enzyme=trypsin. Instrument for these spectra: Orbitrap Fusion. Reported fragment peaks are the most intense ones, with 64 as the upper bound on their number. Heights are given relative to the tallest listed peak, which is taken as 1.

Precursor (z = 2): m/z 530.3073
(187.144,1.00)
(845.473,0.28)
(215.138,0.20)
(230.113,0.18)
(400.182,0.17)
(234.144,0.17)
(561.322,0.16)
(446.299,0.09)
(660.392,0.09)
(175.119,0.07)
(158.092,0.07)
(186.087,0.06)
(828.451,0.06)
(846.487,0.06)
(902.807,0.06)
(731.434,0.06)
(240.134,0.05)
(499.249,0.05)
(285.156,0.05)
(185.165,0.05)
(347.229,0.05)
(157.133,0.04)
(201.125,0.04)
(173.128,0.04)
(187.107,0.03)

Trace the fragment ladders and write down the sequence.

The precursor at m/z 530.3073, charge 2+, has a neutral mass of 1058.600 Da.

Stepping through the y ions from the C-terminus, beginning from water plus a proton (19.018):
y2 234.144: +215.126 = a gap that may be K + S (this step gives no order)
y3 347.229: +113.085 = L/I
y4 446.299: +99.070 = V
y5 561.322: +115.023 = D
y6 660.392: +99.070 = V
y7 731.434: +71.042 = A
y8 845.473: +114.039 = N
Spacing between the final y ion and MH+: 214.13 = a gap that may be L/I + T (this step gives no order)

Combined: [gap 214.13]NAVDVL[gap 215.126]. These steps give only the mass of each gap. Any L could be I.

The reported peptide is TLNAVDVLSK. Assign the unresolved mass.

214.13 Da is TL, whose residues add up to 214.132.
215.126 Da is SK, whose residues add up to 215.127.
Total: 1058.597 Da calculated, 1058.600 Da from the precursor.

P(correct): 0.99
Ions assigned: 234.144 is y2, 347.229 is y3, 446.299 is y4, 561.322 is y5, 660.392 is y6, 731.434 is y7, 845.473 is y8, 215.138 is b2, 828.451 is y8-NH3, 187.144 is a2, 158.092 is internal NA-CO, 173.128 is internal LS-CO, 186.087 is internal NA, 201.125 is internal LS, 285.156 is internal NAV, 400.182 is internal NAVD